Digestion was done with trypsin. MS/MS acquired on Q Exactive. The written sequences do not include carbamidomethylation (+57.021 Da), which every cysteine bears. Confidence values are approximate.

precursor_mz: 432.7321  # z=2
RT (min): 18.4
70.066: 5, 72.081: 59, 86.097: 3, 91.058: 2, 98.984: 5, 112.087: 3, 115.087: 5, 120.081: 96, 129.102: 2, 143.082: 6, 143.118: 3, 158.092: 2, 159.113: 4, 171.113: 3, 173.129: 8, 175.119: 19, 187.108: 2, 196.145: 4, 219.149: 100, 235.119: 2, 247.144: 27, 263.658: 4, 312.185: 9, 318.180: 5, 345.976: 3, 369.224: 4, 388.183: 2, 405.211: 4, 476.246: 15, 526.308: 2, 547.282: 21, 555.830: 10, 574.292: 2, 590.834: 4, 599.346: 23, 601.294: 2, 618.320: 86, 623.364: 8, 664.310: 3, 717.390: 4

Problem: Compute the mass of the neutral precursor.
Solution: Neutral mass = 2 × (m/z − 1.00728) = 863.450 Da.

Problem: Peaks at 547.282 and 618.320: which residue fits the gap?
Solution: A residue mass of 71.037, that of alanine (A), matches the observed gap of 71.038.

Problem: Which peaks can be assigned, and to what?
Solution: y1 = 175.119, y3 = 405.211, y4 = 476.246, y5 = 547.282, y6 = 618.320, y7 = 717.390, b2 = 247.144, b3 = 318.180, y1-17 = 158.092, y3-17 = 388.183, y6-17 = 601.294, a2 = 219.149, int(AA-28) = 115.087, int(AA) = 143.082, int(VA-28) = 143.118, int(VA) = 171.113, imm. V = 72.081, imm. R-17 = 112.087, imm. F = 120.081

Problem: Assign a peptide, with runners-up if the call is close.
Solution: FVAAATER - 99%

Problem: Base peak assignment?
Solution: mz=219.149; ion=a2; description=the first 2 residues (FV), charge 1+, minus CO

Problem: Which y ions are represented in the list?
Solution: y1, y3, y4, y5, y6 and y7.

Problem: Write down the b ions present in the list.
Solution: b2 and b3.